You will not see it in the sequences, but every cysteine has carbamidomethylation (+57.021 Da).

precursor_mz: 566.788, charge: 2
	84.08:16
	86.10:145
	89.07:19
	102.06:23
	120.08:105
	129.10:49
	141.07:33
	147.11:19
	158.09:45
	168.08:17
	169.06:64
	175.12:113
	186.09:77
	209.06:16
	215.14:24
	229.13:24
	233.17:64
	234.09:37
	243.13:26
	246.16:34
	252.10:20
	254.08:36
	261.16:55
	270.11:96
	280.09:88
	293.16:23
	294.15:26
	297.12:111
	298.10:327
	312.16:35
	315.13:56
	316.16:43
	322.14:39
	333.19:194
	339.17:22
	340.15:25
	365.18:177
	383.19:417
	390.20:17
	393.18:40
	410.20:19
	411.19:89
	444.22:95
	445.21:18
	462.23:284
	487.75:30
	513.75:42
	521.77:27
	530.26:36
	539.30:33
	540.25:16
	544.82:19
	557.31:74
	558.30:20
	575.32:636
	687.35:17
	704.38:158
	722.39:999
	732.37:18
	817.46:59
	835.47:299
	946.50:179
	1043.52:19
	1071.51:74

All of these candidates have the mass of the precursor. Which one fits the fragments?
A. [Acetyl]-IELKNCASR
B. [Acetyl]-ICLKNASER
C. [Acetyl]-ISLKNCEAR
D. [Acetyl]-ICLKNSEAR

The answer is [Acetyl]-ICLKNSEAR, option D. b and y ions that find a matching peak: 2 for A, 5 for B, 4 for C and 7 for D.

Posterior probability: 90%
Fragment ions:
* 462.23 = y4
* 704.38 = y6
* 86.10 = immonium L/I
* 175.12 = y1
* 444.22 = b7^2
* 557.31 = b4
* 817.46 = y7
* 158.09 = y1-NH3
* 246.16 = y2
* 539.30 = b4-H2O
* 229.13 = y2-NH3
* 102.06 = immonium E
* 558.30 = precursor-NH3^2
* 445.21 = y4-NH3
* 687.35 = y6-NH3
* 84.08 = immonium K-NH3